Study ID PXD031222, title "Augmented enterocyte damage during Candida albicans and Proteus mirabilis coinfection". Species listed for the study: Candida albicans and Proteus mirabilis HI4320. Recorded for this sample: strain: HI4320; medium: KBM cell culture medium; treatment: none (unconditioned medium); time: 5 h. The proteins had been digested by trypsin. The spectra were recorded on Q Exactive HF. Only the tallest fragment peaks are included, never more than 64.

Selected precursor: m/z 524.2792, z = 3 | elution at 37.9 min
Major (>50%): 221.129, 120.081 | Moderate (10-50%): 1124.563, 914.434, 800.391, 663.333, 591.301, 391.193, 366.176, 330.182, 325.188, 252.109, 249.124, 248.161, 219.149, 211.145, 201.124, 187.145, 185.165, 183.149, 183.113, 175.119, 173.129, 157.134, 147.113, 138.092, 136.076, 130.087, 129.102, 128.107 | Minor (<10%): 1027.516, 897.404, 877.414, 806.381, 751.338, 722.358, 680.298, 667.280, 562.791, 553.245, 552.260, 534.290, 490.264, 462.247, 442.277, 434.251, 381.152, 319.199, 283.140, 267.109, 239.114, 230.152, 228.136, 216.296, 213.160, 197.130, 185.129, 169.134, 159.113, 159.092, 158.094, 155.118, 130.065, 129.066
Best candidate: VTFVPINHESQATK - 99%
Chemical formula: C70H111N19O22 | Theoretical neutral mass: 1569.8151 Da | Bond coverage: 10 of 13 | Observed mass: 1569.816 Da
Peak identities: 147.113 = y1, 248.161 = y2, 319.199 = y3, 534.290 = y5, 663.333 = y6, 800.391 = y7, 914.434 = y8, 1027.516 = y9, 201.124 = b2, 1124.563 = b10, 562.791 = b10++, 129.102 = y1-H2O, 130.087 = y1-NH3, 230.152 = y2-H2O, 897.404 = y8-NH3, 183.113 = b2-H2O, 330.182 = b3-H2O, 173.129 = a2, 325.188 = int PIN, 381.152 = int NHE, 462.247 = int PINH, 120.081 = imm. F
Probably co-isolated: VEHWVAQGATVSER, 3+, precursor 523.60. Ions: 175.119 = y1, 366.176 = b3, 391.193 = y3, 490.264 = y4, 552.260 = b4, 722.358 = b6